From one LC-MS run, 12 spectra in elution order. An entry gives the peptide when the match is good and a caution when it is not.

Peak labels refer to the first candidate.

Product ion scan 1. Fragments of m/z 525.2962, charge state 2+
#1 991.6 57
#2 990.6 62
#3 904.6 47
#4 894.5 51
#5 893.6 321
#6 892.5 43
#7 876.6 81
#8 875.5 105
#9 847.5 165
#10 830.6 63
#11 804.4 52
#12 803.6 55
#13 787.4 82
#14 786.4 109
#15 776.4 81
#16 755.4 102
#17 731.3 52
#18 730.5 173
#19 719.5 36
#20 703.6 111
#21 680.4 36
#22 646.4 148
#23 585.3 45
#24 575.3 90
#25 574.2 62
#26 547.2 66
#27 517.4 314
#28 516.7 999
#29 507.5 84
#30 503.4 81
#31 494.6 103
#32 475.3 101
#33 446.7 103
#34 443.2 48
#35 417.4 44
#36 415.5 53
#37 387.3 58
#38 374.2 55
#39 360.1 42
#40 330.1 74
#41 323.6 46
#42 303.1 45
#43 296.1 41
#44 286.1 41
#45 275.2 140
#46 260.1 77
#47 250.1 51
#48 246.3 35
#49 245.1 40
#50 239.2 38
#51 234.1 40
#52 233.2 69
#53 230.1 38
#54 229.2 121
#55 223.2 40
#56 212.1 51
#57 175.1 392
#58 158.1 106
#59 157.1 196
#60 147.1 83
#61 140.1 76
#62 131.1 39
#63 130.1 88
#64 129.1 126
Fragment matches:
* 175.1 = y1+ +R
* 475.3 = y5+
* 730.5 = y8+ +GVV
* 893.6 = y9+ +Y
* 575.3 = b5+
* 646.4 = b6+ +A
* 804.4 = b8+ +GT
* 875.5 = b9+ +A
* 157.1 = y1-H2O+
* 330.1 = y3-NH3+
* 387.3 = y4-NH3+
* 303.1 = b2-NH3+
* 786.4 = b8-H2O+
* 129.1 = a1+
* 847.5 = a9+
* 229.2 = y2-NH3+ or y5-H2O++
* 516.7 = p-H2O++
* 731.3 = y8+ isotope
* 894.5 = y9+ isotope
Best candidate: RYGVVAGTAR
Confidence: 99%
Mass error: +0.1 ppm

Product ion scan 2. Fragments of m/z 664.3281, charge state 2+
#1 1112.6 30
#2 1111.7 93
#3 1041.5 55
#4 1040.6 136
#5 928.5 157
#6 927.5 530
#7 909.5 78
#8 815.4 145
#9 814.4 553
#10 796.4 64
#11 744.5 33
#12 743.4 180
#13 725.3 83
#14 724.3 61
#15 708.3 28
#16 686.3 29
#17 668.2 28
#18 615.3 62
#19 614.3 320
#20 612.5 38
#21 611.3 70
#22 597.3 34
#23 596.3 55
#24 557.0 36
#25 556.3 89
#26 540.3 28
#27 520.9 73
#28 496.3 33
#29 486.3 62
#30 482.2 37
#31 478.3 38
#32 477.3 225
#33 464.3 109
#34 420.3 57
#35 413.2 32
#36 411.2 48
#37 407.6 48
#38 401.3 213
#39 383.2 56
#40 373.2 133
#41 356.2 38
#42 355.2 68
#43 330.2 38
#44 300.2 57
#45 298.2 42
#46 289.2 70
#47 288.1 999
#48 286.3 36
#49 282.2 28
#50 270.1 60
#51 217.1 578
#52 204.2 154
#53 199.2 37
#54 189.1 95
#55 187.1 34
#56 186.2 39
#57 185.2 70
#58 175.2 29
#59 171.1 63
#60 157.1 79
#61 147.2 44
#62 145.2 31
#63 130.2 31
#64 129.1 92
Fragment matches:
* 147.2 = y1+ +K
* 204.2 = y2+ +G
* 420.3 = y4+ +SE
* 477.3 = y5+ +G
* 614.3 = y6+ +H
* 743.4 = y7+ +E
* 814.4 = y8+ +A
* 927.5 = y9+ +L
* 464.3 = y9++
* 1040.6 = y10+ +L
* 520.9 = y10++
* 1111.7 = y11+ +A
* 556.3 = y11++
* 217.1 = b2+ +TD
* 288.1 = b3+ +A
* 401.3 = b4+ +L
* 129.1 = y1-H2O+
* 596.3 = y6-H2O+
* 725.3 = y7-H2O+
* 796.4 = y8-H2O+
* 909.5 = y9-H2O+
* 199.2 = b2-H2O+
* 270.1 = b3-H2O+
* 383.2 = b4-H2O+
* 496.3 = b5-H2O+
* 189.1 = a2+
* 373.2 = a4+
* 486.3 = a5+
* 478.3 = y5+ isotope
* 615.3 = y6+ isotope
* 744.5 = y7+ isotope
* 815.4 = y8+ isotope
* 928.5 = y9+ isotope
* 1041.5 = y10+ isotope
* 1112.6 = y11+ isotope
Best candidate: TDALLAEHGSEGK
Confidence: 99%
Mass error: +0.1 ppm

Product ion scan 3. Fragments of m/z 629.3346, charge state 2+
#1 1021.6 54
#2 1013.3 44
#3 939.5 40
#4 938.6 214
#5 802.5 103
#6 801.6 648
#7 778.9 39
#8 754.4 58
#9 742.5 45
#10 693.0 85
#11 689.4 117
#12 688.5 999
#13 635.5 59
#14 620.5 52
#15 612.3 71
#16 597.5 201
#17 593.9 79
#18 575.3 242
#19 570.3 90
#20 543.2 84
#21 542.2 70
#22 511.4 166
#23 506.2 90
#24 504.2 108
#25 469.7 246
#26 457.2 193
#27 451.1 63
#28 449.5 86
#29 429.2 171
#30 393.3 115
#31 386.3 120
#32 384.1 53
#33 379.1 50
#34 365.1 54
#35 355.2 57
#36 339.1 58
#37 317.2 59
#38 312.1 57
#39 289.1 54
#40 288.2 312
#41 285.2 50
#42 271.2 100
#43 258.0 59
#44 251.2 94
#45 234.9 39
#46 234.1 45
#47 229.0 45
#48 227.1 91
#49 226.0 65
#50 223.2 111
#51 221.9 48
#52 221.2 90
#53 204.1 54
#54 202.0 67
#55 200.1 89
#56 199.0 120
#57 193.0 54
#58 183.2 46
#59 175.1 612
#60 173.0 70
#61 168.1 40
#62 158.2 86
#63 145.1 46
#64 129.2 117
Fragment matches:
* 175.1 = y1+ +R
* 288.2 = y2+ +L
* 504.2 = y4+ +SE
* 575.3 = y5+ +A
* 688.5 = y6+ +I
* 801.6 = y7+ +I
* 938.6 = y8+ +H
* 469.7 = y8++
* 543.2 = y9++ +M[Oxidation]
* 173.0 = b2+ +TA
* 457.2 = b4+ +M[Oxidation]H
* 570.3 = b5+ +I
* 754.4 = b7+ +IA
* 158.2 = y1-NH3+
* 271.2 = y2-NH3+
* 145.1 = a2+
* 429.2 = a4+
* 620.5 = p-H2O++
* 689.4 = y6+ isotope
* 802.5 = y7+ isotope
* 939.5 = y8+ isotope
Best candidate: TAM[Oxidation]HIIASELR
Confidence: 99%
Mass error: -0.0 ppm

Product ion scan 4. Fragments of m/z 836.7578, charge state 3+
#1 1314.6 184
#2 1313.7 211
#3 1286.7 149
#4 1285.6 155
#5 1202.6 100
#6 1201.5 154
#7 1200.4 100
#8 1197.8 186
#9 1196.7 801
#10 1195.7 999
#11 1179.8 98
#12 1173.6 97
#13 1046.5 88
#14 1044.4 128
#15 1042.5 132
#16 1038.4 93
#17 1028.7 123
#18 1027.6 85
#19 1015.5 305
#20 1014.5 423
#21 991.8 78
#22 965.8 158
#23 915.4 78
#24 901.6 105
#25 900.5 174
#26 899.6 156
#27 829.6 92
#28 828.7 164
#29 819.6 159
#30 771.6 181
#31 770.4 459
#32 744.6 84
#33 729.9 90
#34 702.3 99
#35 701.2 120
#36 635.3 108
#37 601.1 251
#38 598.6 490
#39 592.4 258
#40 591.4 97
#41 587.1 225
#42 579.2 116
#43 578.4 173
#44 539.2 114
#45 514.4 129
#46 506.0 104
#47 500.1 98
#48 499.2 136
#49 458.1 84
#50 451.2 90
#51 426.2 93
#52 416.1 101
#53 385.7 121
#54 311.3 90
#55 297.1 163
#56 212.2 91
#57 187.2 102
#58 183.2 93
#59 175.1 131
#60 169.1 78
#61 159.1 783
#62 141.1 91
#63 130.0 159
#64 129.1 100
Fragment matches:
* 770.4 = y6+
* 899.6 = y7+ +E
* 1027.6 = y8+ +Q
* 514.4 = y8++
* 1195.7 = y10+ +PA
* 598.6 = y10++
* 900.5 = b9+
* 1014.5 = b10+ +N
* 601.1 = b11++ +W
* 1313.7 = b12+ +L
* 129.1 = a2+ or y1-H2O+
* 159.1 = imm(W)
* 771.6 = y6+ isotope
* 901.6 = b9+ isotope
* 1015.5 = b10+ isotope
* 1196.7 = y10+ isotope
* 1314.6 = b12+ isotope
Best candidate: VGGTRDDQANWLPAQEPEQLRK
Confidence: 90%
Mass error: -0.1 ppm

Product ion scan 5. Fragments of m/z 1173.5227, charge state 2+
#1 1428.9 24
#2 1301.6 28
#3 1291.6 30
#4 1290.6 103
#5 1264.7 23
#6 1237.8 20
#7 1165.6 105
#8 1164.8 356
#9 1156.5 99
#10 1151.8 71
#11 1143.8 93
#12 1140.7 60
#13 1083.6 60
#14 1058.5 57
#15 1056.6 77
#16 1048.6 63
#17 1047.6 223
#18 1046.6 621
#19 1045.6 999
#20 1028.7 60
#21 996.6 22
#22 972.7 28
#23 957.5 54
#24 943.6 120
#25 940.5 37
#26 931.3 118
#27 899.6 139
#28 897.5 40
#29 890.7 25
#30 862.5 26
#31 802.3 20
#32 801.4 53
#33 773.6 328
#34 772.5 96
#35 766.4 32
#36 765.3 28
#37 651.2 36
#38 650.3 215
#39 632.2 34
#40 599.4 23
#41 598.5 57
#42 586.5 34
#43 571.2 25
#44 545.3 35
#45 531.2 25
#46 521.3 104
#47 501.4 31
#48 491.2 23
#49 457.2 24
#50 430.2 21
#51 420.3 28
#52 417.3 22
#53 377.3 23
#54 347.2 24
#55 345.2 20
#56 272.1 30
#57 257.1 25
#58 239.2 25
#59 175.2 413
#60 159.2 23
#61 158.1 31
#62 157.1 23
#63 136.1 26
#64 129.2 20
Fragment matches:
* 175.2 = y1+ +R
* 377.3 = y3+ +SD
* 650.3 = y6+ +ESG
* 765.3 = y7+ +D
* 1290.6 = y12+
* 773.6 = y14++ +RV
* 899.6 = y16++ +HD
* 1045.6 = y18++ +YE
* 257.1 = b2+ +[Acetyl]-TI
* 420.3 = b3+ +Y
* 801.4 = b6+ +EHD
* 957.5 = b7+ +R
* 1056.6 = b8+ +V
* 157.1 = y1-H2O+
* 158.1 = y1-NH3+
* 272.1 = y2-H2O+
* 417.3 = y4-NH3+
* 239.2 = b2-H2O+
* 940.5 = b7-NH3+
* 1264.7 = b11-NH3+
* 1028.7 = a8+
* 521.3 = y5+ or a4+
* 1164.8 = p-H2O++
* 136.1 = imm(Y)
* 651.2 = y6+ isotope
* 802.3 = b6+ isotope
* 1291.6 = y12+ isotope
Best candidate: [Acetyl]-TIYEHDRVPAGWNDESGSDR
Confidence: 99%
Mass error: -0.0 ppm

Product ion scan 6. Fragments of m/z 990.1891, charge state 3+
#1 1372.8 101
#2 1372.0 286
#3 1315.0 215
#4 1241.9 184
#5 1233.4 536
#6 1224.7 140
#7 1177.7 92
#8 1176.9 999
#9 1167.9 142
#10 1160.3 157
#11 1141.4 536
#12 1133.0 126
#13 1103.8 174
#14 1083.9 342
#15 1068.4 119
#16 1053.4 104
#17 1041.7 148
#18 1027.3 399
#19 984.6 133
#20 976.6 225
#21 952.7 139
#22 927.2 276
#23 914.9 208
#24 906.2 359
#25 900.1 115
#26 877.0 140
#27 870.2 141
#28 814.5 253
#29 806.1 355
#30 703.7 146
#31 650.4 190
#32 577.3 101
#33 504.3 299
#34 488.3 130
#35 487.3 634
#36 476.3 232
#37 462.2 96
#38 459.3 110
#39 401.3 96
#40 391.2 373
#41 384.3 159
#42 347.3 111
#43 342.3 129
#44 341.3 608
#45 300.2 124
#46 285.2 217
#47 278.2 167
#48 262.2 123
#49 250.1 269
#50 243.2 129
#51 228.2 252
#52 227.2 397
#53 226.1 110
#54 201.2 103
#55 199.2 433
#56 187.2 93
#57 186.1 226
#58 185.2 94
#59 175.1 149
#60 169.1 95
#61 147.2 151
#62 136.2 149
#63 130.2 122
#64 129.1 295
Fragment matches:
* 147.2 = y1+ +K
* 262.2 = y2+ +D
* 487.3 = y4+ +PQ
* 650.4 = y5+ +Y
* 806.1 = y14++
* 870.2 = y15++ +K
* 927.2 = y16++ +N
* 976.6 = y17++ +V
* 1027.3 = y18++ +T
* 1083.9 = y19++ +I
* 1141.4 = y20++ +D
* 1176.9 = y21++ +A
* 1233.4 = y22++ +L
* 1315.0 = y23++ +Y
* 877.0 = y23+++
* 1372.0 = y24++ +N
* 952.7 = y25+++ +L
* 227.2 = b2+ +IL
* 341.3 = b3+ +N
* 504.3 = b4+ +Y
* 1160.3 = b21++
* 1241.9 = b22++ +Y
* 129.1 = y1-H2O+
* 199.2 = a2+
* 476.3 = a4+
* 136.2 = imm(Y)
* 488.3 = y4+ isotope
Best candidate: ILNYLADITVNKPHGERPSTVYPQDK
Confidence: 99%
Mass error: +0.0 ppm

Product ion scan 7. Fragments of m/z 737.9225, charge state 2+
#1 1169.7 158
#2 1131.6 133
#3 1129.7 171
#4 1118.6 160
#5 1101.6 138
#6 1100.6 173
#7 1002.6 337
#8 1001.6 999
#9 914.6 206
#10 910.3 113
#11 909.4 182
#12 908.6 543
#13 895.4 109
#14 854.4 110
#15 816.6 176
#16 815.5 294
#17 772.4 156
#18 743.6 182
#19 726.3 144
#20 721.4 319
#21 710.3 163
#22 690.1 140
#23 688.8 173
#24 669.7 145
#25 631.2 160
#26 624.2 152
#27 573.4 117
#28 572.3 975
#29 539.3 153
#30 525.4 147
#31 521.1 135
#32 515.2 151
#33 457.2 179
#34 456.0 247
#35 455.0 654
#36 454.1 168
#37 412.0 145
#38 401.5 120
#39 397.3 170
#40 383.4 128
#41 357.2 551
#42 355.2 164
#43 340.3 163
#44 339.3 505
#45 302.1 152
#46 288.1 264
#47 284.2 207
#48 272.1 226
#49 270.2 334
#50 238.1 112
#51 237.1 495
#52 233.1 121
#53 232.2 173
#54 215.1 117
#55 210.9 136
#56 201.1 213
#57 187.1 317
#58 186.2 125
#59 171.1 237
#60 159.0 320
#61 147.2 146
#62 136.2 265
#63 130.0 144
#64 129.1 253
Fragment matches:
* 288.1 = y2+ +IR
* 908.6 = y8+
* 455.0 = y8++
* 1118.6 = y10+ +PI
* 171.1 = b2+ +LG
* 270.2 = b3+ +V
* 357.2 = b4+ +S
* 454.1 = b5+ +P
* 1100.6 = y10-H2O+
* 1169.7 = b12-H2O+
* 539.3 = a6+
* 909.4 = y8+ isotope
Best candidate: LGVSPIPPNTPNIR
Confidence: 90%
Mass error: +0.1 ppm

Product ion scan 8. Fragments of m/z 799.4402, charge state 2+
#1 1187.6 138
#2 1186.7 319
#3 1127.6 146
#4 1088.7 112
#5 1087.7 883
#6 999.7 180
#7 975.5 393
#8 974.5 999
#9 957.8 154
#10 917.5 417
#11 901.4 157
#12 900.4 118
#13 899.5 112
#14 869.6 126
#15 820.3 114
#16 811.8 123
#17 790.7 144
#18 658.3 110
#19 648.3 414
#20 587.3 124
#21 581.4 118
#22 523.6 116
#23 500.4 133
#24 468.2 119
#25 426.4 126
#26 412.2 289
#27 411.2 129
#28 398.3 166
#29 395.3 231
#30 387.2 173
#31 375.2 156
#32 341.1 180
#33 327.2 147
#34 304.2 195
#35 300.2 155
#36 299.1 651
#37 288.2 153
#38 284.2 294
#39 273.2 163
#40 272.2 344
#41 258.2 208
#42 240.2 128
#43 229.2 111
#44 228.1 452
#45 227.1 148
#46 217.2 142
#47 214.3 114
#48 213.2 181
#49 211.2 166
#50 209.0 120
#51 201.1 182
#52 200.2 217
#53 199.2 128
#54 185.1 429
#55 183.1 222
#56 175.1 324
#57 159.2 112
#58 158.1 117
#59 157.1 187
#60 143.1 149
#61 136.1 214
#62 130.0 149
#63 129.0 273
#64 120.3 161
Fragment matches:
* 175.1 = y1+ +R
* 288.2 = y2+ +L
* 375.2 = y3+ +S
* 648.3 = y6+ +MAA
* 820.3 = y8+ +GD
* 917.5 = y9+ +P
* 974.5 = y10+ +G
* 1087.7 = y11+ +L
* 1186.7 = y12+ +V
* 228.1 = b2+ +VQ
* 299.1 = b3+ +A
* 412.2 = b4+ +L
* 157.1 = y1-H2O+
* 899.5 = y9-H2O+
* 211.2 = b2-NH3+
* 395.3 = b4-NH3+
* 200.2 = a2+
* 790.7 = p-H2O++
* 975.5 = y10+ isotope
* 1088.7 = y11+ isotope
* 1187.6 = y12+ isotope
Best candidate: VQALVLGPGDMAASLR
Confidence: 99%
Mass error: +0.1 ppm

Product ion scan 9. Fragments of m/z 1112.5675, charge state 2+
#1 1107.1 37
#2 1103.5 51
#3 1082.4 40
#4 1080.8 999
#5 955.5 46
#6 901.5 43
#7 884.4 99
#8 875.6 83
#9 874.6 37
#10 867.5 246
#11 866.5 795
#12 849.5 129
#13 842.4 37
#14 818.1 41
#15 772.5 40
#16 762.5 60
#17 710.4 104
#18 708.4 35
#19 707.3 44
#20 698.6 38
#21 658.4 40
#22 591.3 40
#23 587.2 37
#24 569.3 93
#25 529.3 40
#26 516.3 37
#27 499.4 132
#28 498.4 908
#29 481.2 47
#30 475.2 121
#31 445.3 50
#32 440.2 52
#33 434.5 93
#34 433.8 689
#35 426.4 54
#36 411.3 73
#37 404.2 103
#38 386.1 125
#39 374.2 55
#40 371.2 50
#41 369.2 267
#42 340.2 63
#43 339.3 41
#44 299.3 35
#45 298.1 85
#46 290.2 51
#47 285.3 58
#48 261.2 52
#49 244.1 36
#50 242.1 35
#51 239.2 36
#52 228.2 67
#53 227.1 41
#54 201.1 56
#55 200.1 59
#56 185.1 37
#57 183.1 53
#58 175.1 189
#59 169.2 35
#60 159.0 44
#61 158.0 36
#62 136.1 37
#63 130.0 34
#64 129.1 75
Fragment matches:
* 175.1 = y1+ +R
* 498.4 = y4+ +PLL
* 866.5 = y7+ +PRD
* 591.3 = y10++ +SLD
* 762.5 = y14++
* 875.6 = y16++ +PE
* 404.2 = b3+ +[Acetyl]-TIM[Oxidation]
* 475.2 = b4+ +A
* 772.5 = b7+ +PEA
* 158.0 = y1-NH3+
* 849.5 = y7-NH3+
* 239.2 = b2-H2O+
* 386.1 = b3-H2O+
* 499.4 = y4+ isotope
* 867.5 = y7+ isotope
Best candidate: [Acetyl]-TIM[Oxidation]APEAAAESLDPRDPLLR
Confidence: 90%
Mass error: -0.0 ppm

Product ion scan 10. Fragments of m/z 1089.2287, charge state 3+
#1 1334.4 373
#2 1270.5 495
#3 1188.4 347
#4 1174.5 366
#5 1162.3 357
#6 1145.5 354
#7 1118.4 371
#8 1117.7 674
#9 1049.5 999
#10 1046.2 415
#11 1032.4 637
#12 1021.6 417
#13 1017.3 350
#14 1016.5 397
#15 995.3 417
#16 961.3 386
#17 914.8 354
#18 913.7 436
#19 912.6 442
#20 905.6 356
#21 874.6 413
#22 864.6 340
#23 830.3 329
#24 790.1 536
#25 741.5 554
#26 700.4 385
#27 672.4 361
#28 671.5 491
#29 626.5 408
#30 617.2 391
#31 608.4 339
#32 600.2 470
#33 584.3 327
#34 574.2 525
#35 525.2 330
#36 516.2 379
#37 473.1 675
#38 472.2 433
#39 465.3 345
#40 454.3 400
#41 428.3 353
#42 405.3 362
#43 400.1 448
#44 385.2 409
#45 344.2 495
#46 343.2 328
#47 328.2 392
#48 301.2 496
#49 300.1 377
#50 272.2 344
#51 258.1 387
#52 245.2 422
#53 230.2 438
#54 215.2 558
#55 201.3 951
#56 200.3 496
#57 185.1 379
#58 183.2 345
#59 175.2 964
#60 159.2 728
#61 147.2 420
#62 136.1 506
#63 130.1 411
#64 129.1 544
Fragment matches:
* 175.2 = y1+ +R
* 671.5 = y6+
* 912.6 = y9+ +GAL
* 1174.5 = y11+ +YV
* 790.1 = y15++
* 1117.7 = y22++
* 600.2 = b5+
* 1032.4 = b9+
* 136.1 = imm(Y)
Best candidate: HTLM[Oxidation]TPTFSPGPSPYGPPPIYVGALGPQLTR
Confidence: 90%
Mass error: +0.0 ppm

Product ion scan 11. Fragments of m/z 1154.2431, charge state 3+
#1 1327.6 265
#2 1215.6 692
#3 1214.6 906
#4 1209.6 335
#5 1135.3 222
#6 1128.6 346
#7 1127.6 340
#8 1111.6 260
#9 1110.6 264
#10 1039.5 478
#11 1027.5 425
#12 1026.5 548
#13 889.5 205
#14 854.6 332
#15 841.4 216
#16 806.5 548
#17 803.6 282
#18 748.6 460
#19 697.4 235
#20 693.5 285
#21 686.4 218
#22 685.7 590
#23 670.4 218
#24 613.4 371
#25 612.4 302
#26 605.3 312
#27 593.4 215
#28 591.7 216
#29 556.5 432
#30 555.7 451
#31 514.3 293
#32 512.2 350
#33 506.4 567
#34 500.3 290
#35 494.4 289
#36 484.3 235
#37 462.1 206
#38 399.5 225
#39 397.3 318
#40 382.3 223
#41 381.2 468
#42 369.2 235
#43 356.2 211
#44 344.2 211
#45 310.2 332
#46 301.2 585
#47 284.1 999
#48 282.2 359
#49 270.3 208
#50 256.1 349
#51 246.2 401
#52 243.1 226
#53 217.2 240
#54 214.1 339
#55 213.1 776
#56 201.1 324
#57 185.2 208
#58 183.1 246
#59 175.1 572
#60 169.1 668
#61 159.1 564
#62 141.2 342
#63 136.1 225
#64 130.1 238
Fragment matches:
* 175.1 = y1+ +R
* 246.2 = y2+ +A
* 506.4 = y4+ +FI
* 806.5 = y7+ +GQD
* 1026.5 = y9+ +GY
* 1127.6 = y10+ +T
* 1214.6 = y11+ +S
* 1327.6 = y12+ +L
* 748.6 = y14++ +PA
* 854.6 = y16++ +PD
* 301.2 = b2+ +WN
* 697.4 = b5+ +PWL
* 670.4 = b11++
* 1110.6 = y10-NH3+
* 284.1 = b2-NH3+
* 381.2 = b3-NH3+
* 136.1 = imm(Y)
* 159.1 = imm(W)
* 1027.5 = y9+ isotope
* 1215.6 = y11+ isotope
Best candidate: WNPWLLTAHGYAVLMPDPALSTGYGQDFIAR
Confidence: 90%
Mass error: +0.0 ppm

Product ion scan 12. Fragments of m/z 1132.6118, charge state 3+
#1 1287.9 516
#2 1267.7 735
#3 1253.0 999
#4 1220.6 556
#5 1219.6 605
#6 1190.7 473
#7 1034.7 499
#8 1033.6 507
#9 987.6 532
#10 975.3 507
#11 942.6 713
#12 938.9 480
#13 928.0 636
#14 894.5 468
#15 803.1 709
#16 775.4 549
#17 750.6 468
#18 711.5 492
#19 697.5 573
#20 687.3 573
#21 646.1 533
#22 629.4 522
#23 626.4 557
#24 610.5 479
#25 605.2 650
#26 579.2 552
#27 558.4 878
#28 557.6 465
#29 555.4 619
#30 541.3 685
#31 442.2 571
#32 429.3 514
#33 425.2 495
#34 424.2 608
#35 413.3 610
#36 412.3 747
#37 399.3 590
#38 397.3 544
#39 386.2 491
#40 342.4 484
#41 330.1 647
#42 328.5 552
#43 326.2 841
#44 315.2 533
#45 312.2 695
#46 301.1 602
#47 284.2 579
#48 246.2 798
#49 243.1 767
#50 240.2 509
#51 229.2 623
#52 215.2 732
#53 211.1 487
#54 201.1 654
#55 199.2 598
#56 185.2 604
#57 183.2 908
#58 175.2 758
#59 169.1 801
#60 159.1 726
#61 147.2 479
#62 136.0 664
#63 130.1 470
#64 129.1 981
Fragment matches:
* 175.2 = y1+ +R
* 1267.7 = y12+
* 243.1 = b2+ +LE
* 330.1 = b3+ +S
* 558.4 = b5+ +ID
* 215.2 = a2+
* 136.0 = imm(Y)
Best candidate: LESIDLGQDFLALVDYAHKPGALQAVLETLR
Confidence: 60%
Also possible: other (40%)

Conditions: The sample material stems from Mycolicibacterium smegmatis. Experimental condition: material: whole cells; medium: Middlebrook 7H9; time: mid-exponential phase (OD600 0.8); genotype: wild type. The protease here was trypsin. The mass spectrometer was Orbitrap Fusion. The fragment scans are low resolution (about ±0.5 m/z).